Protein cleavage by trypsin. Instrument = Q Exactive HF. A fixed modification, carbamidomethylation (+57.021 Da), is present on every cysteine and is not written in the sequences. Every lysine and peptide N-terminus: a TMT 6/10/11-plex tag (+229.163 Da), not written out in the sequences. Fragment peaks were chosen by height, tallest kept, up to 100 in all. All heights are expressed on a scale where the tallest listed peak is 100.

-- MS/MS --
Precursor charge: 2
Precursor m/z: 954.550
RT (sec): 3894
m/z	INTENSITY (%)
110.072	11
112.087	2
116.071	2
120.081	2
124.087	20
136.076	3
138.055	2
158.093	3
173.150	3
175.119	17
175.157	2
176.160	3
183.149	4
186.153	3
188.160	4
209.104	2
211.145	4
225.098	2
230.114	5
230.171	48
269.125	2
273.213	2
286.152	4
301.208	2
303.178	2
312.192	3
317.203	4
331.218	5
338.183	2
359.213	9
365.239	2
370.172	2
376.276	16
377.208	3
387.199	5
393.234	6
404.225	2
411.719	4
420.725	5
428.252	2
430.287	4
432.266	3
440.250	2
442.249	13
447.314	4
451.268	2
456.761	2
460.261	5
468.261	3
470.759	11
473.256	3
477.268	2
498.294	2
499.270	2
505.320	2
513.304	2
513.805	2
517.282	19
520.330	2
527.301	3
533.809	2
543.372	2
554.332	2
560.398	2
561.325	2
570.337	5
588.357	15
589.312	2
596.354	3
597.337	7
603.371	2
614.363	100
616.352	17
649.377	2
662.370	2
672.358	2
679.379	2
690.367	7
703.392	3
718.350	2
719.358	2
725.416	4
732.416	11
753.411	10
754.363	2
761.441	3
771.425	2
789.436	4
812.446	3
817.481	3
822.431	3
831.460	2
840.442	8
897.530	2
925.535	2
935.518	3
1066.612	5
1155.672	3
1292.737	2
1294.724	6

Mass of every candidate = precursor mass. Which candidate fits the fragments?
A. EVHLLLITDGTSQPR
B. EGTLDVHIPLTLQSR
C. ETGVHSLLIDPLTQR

C; ETGVHSLLIDPLTQR. Per candidate, the matched b and y ions number 2 for A, 4 for B and 16 for C.

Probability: 0.90
Assigned peaks: 110.07 [imm H], 112.09 [imm R-NH3], 158.09 [y1-NH3], 175.12 [y1], 183.15 [internal-PL-CO], 211.15 [internal-PL], 225.10 [internal-HS], 230.11 [internal-TQ], 230.17 [whole tag], 286.15 [y2-NH3], 303.18 [y2], 312.19 [internal-PLT], 331.22 [a1], 338.18 [internal-HSL], 359.21 [b1], 387.20 [y3-NH3], 404.23 [y3], 432.27 [a2], 440.25 [internal-PLTQ], 442.25 [b2-H2O], 451.27 [internal-HSLL], 460.26 [b2], 468.26 [b7-H2O^2], 477.27 [b7^2], 499.27 [b3-H2O], 517.28 [b3], 533.81 [b8^2], 588.36 [a4], 596.35 [y5-H2O], 597.34 [y5-NH3], 614.36 [y5], 616.35 [b4], 725.42 [a5], 753.41 [b5], 812.45 [a6], 822.43 [b6-H2O], 840.44 [b6], 935.52 [b7-H2O], 1066.61 [b8], 1155.67 [y10], 1292.74 [y11], 1294.72 [b10]